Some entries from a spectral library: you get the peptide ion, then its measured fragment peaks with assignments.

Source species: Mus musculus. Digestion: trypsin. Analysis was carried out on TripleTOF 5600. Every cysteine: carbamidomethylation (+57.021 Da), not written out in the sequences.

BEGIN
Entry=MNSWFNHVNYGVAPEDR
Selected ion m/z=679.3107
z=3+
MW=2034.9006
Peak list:
110.073 ... 19 <immonium H>
175.123 ... 26 <y1>
217.108 ... 15
246.106 ... 20
251.098 ... 30
258.629 ... 30 <y4 2+>
279.103 ... 22
290.154 ... 19
314.148 ... 15
333.127 ... 20 <b3>
355.165 ... 19
370.151 ... 15
382.156 ... 15
442.165 ... 22
451.259 ... 23
484.219 ... 29
499.217 ... 19 <y4-NH3>
507.242 ... 19
512.308 ... 20
516.246 ... 100 <y4>
525.249 ... 20
566.309 ... 16
584.344 ... 19
585.339 ... 34
587.272 ... 65 <y5>
601.325 ... 25
625.286 ... 15
628.832 ... 19
661.315 ... 20
670.402 ... 16
684.355 ... 19
686.362 ... 52 <y6>
696.416 ... 15
697.408 ... 26
708.335 ... 17
743.358 ... 81 <y7>
767.435 ... 22
768.446 ... 71
807.400 ... 27
824.421 ... 23
825.456 ... 26
846.390 ... 19
870.434 ... 26
872.346 ... 17
895.913 ... 28 <y15 2+>
896.451 ... 22
906.429 ... 56 <y8>
915.538 ... 53
916.512 ... 17
932.425 ... 33
953.492 ... 16
966.479 ... 27
967.480 ... 81
1016.448 ... 23 <b8>
1020.468 ... 67 <y9>
1048.478 ... 15
1077.588 ... 22
1119.555 ... 48 <y10>
1210.616 ... 27
1256.615 ... 19 <y11>
1370.641 ... 16 <y12>
1481.744 ... 19
1703.822 ... 31 <y14>
1771.797 ... 31
END
Estimated probability: 0.99

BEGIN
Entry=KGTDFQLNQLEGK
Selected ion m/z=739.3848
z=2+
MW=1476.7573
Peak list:
204.132 ... 50 <y2>
293.169 ... 20
297.167 ... 20
315.174 ... 60
333.176 ... 20 <y3>
341.194 ... 20
356.190 ... 33 <QLN internal>
384.162 ... 20
402.191 ... 20 <b4>
444.230 ... 20
446.262 ... 29 <y4>
516.769 ... 20 <b9 2+>
574.333 ... 20
639.325 ... 20
656.358 ... 20
659.328 ... 20
671.338 ... 29 <y6-NH3>
677.282 ... 20
688.360 ... 20 <y6>
737.127 ... 20
737.557 ... 20
748.404 ... 20
773.399 ... 30
777.403 ... 20
790.393 ... 60
801.456 ... 53 <y7>
816.449 ... 20
847.412 ... 20
858.382 ... 20
903.448 ... 20
904.435 ... 53 <b8>
929.531 ... 30
935.413 ... 20
953.445 ... 20
960.517 ... 20
1015.519 ... 20
1032.485 ... 69
1076.590 ... 92 <y9>
1128.568 ... 30 <b10-NH3>
1145.577 ... 30 <b10>
1172.656 ... 20
1179.315 ... 24
1191.527 ... 20
1250.566 ... 20
1270.717 ... 20
1274.662 ... 79 <b11>
1292.634 ... 30 <y11>
1349.651 ... 50 <y12>
1459.723 ... 100
1528.787 ... 24
END
Estimated probability: 0.99

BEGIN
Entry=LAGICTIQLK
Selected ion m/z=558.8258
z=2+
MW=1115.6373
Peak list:
153.080 ... 6
157.127 ... 6
171.103 ... 6
185.122 ... 14
215.126 ... 6
223.095 ... 6
228.135 ... 6
242.149 ... 25 <b3>
260.198 ... 9 <y2>
262.113 ... 6
269.120 ... 6
327.238 ... 22 <a4>
355.231 ... 8 <b4>
388.243 ... 14
485.224 ... 8
503.251 ... 11
549.831 ... 8 <parent-H2O 2+>
554.788 ... 6
588.308 ... 6
596.316 ... 9
602.383 ... 23 <y5>
615.278 ... 8
636.359 ... 6
710.485 ... 8
730.865 ... 6
745.359 ... 6
762.417 ... 100 <y6>
763.404 ... 8
769.353 ... 6
775.440 ... 8
793.425 ... 8
839.497 ... 11
843.371 ... 6
848.457 ... 6
857.460 ... 6 <b8>
875.500 ... 8 <y7>
915.497 ... 6 <y8-NH3>
932.515 ... 89 <y8>
932.533 ... 9
933.534 ... 9
970.501 ... 6
1003.533 ... 25
1116.658 ... 78
END
Estimated probability: 0.99